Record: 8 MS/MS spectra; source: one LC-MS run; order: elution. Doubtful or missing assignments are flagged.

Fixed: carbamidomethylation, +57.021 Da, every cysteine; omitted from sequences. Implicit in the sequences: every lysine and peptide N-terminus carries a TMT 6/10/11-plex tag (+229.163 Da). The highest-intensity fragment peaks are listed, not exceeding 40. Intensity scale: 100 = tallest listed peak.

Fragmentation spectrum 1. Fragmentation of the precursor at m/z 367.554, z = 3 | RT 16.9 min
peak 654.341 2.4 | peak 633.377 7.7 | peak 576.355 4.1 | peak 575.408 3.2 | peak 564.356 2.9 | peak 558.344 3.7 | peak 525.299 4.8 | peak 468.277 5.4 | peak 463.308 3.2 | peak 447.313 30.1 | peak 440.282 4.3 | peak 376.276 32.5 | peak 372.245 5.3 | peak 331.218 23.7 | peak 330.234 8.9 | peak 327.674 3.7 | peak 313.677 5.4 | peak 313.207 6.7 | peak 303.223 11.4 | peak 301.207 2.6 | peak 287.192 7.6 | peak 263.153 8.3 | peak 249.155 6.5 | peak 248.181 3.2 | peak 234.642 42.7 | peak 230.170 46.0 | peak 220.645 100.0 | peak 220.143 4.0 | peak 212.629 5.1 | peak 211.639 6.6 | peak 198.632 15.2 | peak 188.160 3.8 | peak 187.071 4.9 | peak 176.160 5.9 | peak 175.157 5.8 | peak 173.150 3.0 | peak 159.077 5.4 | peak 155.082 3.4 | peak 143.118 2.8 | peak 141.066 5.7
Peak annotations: 230.170 tag ion | 234.642 y3(2+) | 301.207 b1 | 313.207 y2-H2O | 331.218 y2 | 468.277 y3
Peptide matches:
#1 APHPHRR selected as M+1 (prob. 0.30)
Measured neutral mass: 1099.640 Da (M+1 peak)

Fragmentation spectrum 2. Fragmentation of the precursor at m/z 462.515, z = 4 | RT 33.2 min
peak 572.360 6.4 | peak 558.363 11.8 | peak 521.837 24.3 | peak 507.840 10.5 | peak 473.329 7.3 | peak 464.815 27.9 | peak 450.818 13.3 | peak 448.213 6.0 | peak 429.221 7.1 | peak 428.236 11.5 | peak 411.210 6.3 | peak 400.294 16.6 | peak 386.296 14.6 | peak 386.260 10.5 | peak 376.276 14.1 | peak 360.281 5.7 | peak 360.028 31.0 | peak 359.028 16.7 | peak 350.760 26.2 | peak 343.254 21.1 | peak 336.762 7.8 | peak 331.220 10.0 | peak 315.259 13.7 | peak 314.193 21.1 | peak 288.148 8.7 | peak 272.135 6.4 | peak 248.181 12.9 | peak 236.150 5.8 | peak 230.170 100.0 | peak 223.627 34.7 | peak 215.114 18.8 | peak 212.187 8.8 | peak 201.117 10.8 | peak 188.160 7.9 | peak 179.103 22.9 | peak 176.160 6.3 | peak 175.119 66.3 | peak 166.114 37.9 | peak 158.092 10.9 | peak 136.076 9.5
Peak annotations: 158.092 y1-NH3 | 166.114 y2(2+) | 175.119 y1 | 215.114 y3-NH3(2+) | 223.627 y3(2+) | 230.170 tag ion | 272.135 internal N(deam)R | 288.148 y4(2+) | 314.193 y2-NH3 | 315.259 a1 | 331.220 y2 | 343.254 b1 | 350.760 b2(2+) | 400.294 b3(2+) | 428.236 y3-H2O | 429.221 y3-NH3 | 464.815 b4(2+) | 521.837 b5(2+) | 572.360 b6(2+)
Peptide matches:
#1 IKVENTEEN(deam)RR (prob. 0.90)
Measured neutral mass: 1846.031 Da | Order taken from the database: none

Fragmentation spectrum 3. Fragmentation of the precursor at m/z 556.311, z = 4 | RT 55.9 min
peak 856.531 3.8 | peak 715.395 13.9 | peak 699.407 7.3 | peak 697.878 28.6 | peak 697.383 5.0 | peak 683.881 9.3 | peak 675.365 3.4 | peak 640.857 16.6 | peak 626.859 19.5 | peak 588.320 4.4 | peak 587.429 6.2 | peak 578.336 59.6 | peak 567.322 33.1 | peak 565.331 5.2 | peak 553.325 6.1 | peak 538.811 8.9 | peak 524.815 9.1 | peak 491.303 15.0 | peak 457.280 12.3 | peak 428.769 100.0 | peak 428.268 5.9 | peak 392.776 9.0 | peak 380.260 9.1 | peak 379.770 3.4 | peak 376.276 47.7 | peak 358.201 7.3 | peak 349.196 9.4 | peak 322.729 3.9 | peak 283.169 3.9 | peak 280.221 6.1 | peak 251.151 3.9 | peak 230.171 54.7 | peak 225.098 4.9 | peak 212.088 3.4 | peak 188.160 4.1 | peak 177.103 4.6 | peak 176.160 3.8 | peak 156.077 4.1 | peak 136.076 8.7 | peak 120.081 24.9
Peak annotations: 120.081 Imm-F | 136.076 Imm-Y | 225.098 internal HS | 230.171 tag ion | 251.151 internal LH | 322.729 b2(2+) | 349.196 y4-H2O(2+) | 358.201 y4(2+) | 376.276 y1 | 428.769 b4(2+) | 457.280 b5(2+) | 491.303 y2 | 538.811 b6(2+) | 567.322 b7(2+) | 578.336 y3 | 587.429 b1 | 640.857 b8(2+) | 697.383 y4-H2O | 697.878 b9(2+) | 715.395 y4 | 856.531 b4
Peptide matches:
#1 KGPN(deam)GYGFNLHSDK (prob. 0.98)
Measured neutral mass: 2221.215 Da | Order taken from the database: P3-N4

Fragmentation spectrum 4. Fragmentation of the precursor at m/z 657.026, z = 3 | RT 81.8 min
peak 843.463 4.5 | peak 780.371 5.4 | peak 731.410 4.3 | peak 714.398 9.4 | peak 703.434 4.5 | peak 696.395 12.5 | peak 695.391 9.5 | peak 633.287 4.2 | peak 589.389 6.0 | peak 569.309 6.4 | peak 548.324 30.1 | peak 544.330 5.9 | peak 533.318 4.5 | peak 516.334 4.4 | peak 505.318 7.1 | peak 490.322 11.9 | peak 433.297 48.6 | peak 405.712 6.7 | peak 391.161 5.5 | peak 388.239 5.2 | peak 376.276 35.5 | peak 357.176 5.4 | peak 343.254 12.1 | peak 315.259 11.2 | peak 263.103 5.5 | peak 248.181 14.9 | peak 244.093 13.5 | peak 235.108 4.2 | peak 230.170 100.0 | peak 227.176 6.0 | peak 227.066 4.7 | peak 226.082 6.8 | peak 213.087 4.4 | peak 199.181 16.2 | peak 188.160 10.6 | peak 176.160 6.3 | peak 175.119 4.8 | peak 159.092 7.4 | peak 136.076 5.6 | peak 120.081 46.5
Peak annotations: 120.081 Imm-F | 230.170 tag ion | 315.259 a1 | 343.254 b1 | 376.276 y1 | 490.322 b2 | 505.318 y2 | 589.389 b3 | 703.434 b5 | 731.410 y4
Peptide matches:
#1 IFVGGLSPDTPEEK and a sodium ion in place of a proton (+21.982 Da), position not fixed by the fragments (prob. 0.90)
Measured neutral mass: 1968.056 Da

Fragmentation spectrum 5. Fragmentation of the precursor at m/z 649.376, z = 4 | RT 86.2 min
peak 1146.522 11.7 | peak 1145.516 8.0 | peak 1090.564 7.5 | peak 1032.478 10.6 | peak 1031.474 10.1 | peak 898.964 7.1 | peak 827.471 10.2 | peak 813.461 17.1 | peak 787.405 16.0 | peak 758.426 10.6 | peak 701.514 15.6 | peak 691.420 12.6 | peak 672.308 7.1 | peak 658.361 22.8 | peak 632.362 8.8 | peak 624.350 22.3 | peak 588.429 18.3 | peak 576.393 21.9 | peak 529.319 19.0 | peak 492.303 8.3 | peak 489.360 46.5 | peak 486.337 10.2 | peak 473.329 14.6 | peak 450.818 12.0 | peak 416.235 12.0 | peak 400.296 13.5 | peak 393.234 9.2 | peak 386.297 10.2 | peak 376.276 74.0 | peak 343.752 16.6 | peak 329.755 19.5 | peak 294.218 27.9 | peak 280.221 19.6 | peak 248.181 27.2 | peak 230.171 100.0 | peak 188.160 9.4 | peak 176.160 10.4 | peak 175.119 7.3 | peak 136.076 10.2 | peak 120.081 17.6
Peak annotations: 120.081 Imm-F | 230.171 tag ion | 294.218 b1(2+) | 343.752 b2(2+) | 376.276 y1 | 400.296 b3(2+) | 450.818 b4(2+) | 486.337 b5(2+) | 489.360 y2 | 576.393 y3 | 691.420 y4 | 827.471 b11(2+)
Peptide matches:
#1 KVITAFNDGLNHLDSLK and a sodium ion in place of a proton (+21.982 Da), position not fixed by the fragments (prob. 0.90)
Measured neutral mass: 2593.475 Da

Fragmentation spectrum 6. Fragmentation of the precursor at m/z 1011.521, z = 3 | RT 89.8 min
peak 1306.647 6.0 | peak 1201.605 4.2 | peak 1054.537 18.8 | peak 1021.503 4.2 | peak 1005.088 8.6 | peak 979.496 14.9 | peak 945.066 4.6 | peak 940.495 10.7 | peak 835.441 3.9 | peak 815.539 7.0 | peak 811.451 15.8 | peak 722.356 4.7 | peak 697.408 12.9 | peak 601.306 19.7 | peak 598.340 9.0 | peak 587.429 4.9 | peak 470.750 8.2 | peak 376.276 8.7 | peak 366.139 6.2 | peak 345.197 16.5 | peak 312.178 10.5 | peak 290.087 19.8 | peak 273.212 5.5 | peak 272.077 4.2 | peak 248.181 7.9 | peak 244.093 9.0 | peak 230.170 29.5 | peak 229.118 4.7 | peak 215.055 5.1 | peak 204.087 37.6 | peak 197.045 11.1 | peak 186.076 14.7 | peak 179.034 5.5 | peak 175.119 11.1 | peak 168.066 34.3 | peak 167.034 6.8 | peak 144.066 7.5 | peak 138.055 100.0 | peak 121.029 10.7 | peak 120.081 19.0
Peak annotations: 120.081 Imm-F | 230.170 tag ion | 345.197 b1 | 376.276 y1 | 722.356 b4 | 835.441 b5 | 1021.503 b7
Peptide matches:
#1 N(deam)EFTLGEECELETMTGEKVK (prob. 0.80)
Measured neutral mass: 3031.541 Da

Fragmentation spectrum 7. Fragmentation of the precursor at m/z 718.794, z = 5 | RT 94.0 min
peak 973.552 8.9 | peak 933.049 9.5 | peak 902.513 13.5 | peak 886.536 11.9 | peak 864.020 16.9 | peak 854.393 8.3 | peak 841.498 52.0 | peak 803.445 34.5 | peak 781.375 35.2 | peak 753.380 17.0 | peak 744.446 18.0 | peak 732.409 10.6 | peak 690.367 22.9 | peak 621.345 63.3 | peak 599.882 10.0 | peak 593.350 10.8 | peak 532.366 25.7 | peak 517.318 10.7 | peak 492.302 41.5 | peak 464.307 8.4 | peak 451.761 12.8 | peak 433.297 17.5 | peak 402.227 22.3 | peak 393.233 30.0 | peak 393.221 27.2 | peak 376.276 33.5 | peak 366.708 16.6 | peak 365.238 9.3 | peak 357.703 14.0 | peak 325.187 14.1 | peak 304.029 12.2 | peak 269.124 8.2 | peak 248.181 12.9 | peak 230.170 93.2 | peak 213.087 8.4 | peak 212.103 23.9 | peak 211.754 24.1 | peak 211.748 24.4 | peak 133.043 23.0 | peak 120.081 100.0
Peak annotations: 120.081 Imm-F | 133.043 Imm-C(cam) | 212.103 internal PN | 213.087 internal PD | 230.170 tag ion | 269.124 internal GPN | 325.187 internal PNI | 365.238 a1 | 376.276 y1 | 393.233 b1 | 433.297 y2 | 464.307 a2 | 492.302 b2 | 532.366 y3 | 593.350 a3 | 599.882 y7(2+) | 621.345 b3 | 744.446 y5 | 753.380 a4 | 781.375 b4 | 841.498 y6 | 864.020 y12(2+)
Peptide matches:
#1 YVECFTGPNIMALHGMLINKPPDVGK selected as M+1 (prob. 0.85)
Measured neutral mass: 3588.934 Da (M+1 peak) | Order taken from the database: F5-H14, G15-N19, P22-D23

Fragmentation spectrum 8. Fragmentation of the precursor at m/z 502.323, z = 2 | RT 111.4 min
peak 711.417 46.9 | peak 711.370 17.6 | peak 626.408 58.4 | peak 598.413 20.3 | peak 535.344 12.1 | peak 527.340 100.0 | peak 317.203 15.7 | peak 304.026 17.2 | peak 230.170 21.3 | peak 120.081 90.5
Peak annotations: 120.081 Imm-F | 230.170 tag ion | 317.203 b1 | 527.340 b3 | 598.413 a4 | 626.408 b4
Peptide matches:
#1 SPLVFVL (prob. 0.85)
Measured neutral mass: 1002.631 Da | Order taken from the database: P2-L3, F5-L7

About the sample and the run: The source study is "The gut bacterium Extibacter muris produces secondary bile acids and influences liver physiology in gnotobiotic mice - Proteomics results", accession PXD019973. This one is from Mus musculus. Mice were colonized from birth with the minimal microbiota Oligo-MM with or without Extibacter muris and fed a low-fat or high-fat diet for eight weeks. Liver proteomes were measured by TMT-labelled untargeted proteomics to assess the effect of E. muris colonization. Sample conditions: material: liver. Protease for the digest: trypsin. Mass spectrometer: Q Exactive HF.